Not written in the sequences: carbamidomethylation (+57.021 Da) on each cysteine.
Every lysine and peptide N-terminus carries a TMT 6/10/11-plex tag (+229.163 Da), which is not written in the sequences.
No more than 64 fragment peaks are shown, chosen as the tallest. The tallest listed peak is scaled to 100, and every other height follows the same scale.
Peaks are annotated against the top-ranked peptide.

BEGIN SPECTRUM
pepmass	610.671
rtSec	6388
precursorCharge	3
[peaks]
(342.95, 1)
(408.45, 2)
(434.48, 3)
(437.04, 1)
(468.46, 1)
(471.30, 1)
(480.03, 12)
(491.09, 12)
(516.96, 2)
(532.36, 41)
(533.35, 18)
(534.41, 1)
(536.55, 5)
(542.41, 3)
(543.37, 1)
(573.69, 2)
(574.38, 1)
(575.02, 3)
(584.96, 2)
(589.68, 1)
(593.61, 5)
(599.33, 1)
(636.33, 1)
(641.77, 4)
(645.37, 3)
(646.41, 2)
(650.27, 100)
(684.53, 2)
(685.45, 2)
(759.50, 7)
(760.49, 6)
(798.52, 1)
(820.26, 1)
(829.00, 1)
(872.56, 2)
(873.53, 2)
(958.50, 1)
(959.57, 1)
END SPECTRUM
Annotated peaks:
- 480.03: b8++
- 532.36: y4
- 533.35: y4 isotope
- 536.55: b9++
- 542.41: b4
- 543.37: b4 isotope
- 593.61: b10++
- 650.27: b11++
- 684.53: b6
- 759.50: y6
- 798.52: b7
- 872.56: y7
Candidates, best first:
- AAVAAANCINIPLM(ox)R (prob. 99%)
Formula: C75[13C]4H137N22[15N]O22S2
Calculated mass: 1828.9854 Da
Share of listed intensity explained: 77%
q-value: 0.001
Order taken from the database: A1-A4, P12-R15

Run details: In terms of species, the sample is from Homo sapiens. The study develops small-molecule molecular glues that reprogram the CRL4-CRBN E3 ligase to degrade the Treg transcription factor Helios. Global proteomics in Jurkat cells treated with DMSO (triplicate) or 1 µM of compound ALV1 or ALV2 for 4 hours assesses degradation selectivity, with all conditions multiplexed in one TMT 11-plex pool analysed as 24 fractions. Proteolysis was carried out with trypsin. Instrument = Orbitrap Fusion Lumos; fragmentation = CID. MS2 resolution: low (0.5 m/z tolerance).